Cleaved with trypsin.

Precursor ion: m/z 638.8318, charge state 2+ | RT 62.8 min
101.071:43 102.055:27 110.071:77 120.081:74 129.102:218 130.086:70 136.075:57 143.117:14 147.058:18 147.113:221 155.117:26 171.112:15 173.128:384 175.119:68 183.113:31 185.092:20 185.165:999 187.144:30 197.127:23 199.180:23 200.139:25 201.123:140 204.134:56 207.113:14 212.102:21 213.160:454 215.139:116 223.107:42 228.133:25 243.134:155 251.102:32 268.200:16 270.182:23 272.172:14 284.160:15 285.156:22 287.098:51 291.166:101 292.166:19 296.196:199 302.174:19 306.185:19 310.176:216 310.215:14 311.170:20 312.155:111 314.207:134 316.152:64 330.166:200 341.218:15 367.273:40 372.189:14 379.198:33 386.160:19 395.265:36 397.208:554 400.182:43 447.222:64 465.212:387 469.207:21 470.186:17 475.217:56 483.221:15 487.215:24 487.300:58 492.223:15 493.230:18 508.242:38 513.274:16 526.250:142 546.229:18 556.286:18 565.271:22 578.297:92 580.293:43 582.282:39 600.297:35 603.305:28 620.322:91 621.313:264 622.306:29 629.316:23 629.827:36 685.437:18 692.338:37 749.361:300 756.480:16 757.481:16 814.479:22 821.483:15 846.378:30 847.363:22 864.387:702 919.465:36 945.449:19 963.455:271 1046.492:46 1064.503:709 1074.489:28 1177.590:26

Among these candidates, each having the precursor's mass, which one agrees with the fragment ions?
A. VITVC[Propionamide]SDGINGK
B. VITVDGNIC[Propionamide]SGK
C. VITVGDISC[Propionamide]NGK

Best fit: B

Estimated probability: 90%
Identified fragments:
129.102 y1-H2O
130.086 y1-NH3
147.113 y1
173.128 TV-CO internal
183.113 TV-H2O internal
185.165 a2
187.144 IT-CO internal
197.127 IT-H2O internal
200.139 NI-CO internal
201.123 TV internal
204.134 y2
213.160 b2
215.139 IT internal
228.133 NI internal
285.156 GNI internal
287.098 DGN internal
291.166 y3
296.196 b3-H2O
314.207 b3
316.152 TVD internal
395.265 b4-H2O
400.182 DGNI internal
465.212 y4
578.297 y5
580.293 y11-H2O²⁺
629.827 p-H2O²⁺
692.338 y6
749.361 y7
846.378 y8-H2O
847.363 y8-NH3
864.387 y8
945.449 y9-H2O
963.455 y9
1046.492 y10-H2O
1064.503 y10
1177.590 y11